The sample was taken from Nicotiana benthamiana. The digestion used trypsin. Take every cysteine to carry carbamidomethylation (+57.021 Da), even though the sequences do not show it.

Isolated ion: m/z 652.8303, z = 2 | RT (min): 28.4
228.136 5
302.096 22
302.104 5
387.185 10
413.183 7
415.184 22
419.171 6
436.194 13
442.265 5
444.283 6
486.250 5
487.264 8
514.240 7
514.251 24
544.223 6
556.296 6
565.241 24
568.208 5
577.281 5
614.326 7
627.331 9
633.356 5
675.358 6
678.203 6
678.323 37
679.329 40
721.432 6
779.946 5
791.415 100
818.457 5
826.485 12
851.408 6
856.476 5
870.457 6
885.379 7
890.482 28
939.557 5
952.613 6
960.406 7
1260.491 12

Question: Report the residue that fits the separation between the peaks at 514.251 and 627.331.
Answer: Gap of 113.080 observed, consistent with residue mass 113.084 for leucine or isoleucine (L/I).

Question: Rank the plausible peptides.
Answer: DADLVILEGM[+15.9949]GR
Est. probability: 99%

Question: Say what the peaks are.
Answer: y4 436.194; y5 565.241; y6 678.323; y7 791.415; y8 890.482; b3 302.096; b4 415.184; b5 514.251; b6 627.331; y4-NH3 419.171; y6-CH4SO 614.326; y9-CH4SO 939.557; a4 387.185

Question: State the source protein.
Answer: Pantothenate kinase 2 (LOC104240812, A0A1U7XWK8, Nicotiana sylvestris), residues 876 to 887 (other genes whose proteins hold it: 4).